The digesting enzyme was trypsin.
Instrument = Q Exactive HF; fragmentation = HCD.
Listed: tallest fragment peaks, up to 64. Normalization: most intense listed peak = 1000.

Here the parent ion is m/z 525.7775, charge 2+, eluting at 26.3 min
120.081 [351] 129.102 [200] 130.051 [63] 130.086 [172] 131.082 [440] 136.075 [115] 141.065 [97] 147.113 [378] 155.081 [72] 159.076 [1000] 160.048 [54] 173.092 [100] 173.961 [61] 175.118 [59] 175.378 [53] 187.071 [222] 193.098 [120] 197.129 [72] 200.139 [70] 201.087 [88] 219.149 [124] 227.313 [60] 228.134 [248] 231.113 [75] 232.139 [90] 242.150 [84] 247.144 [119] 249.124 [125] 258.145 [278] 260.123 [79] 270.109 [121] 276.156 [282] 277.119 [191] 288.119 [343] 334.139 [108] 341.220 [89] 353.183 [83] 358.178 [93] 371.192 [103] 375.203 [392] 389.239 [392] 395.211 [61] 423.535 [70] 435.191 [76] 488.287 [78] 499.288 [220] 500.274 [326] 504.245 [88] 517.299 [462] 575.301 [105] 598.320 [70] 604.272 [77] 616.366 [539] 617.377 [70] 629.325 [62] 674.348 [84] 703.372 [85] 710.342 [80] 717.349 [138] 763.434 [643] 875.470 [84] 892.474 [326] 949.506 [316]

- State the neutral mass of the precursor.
  1049.540 Da. Working: subtract the proton mass 1.00728 from the m/z, then multiply by 2.

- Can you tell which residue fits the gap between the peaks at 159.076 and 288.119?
  A gap of 129.043 fits glutamate (E), residue mass 129.043.

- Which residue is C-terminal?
  K, lysine.

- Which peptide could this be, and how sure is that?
  TGEFVQIEK
Estimated confidence: near certain
Other possibilities: none in contention

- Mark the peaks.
  159.076 [b(2)], 763.434 [y(6)], 616.366 [y(5)], 517.299 [y(4)], 131.082 [a(2)], 375.203 [int. FVQ], 389.239 [y(3)], 147.113 [y(1)], 120.081 [immonium F], 288.119 [b(3)], 892.474 [y(7)], 500.274 [y(4)-17], 949.506 [y(8)], 276.156 [y(2)], 258.145 [y(2)-18], 228.134 [int. VQ], 187.071 [int. GE], 499.288 [y(4)-18], 129.102 [y(1)-18], 277.119 [int. EF], 130.086 [y(1)-17], 249.124 [int. EF-28], 219.149 [int. FV-28], 270.109 [b(3)-18], 247.144 [int. FV], 334.139 [int. GEF], 371.192 [int. QIE], 141.065 [b(2)-18], 341.220 [int. VQI], 504.245 [int. EFVQ], 242.150 [int. QI], 353.183 [int. QIE-18], 260.123 [a(3)], 488.287 [int. FVQI], 435.191 [b(4)], 200.139 [int. VQ-28]

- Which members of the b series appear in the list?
  b2, b3 and b4.

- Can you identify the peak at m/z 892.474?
  The ion observed at m/z 892.474 is y(7). It represents the last 7 residues (EFVQIEK), charge 1+.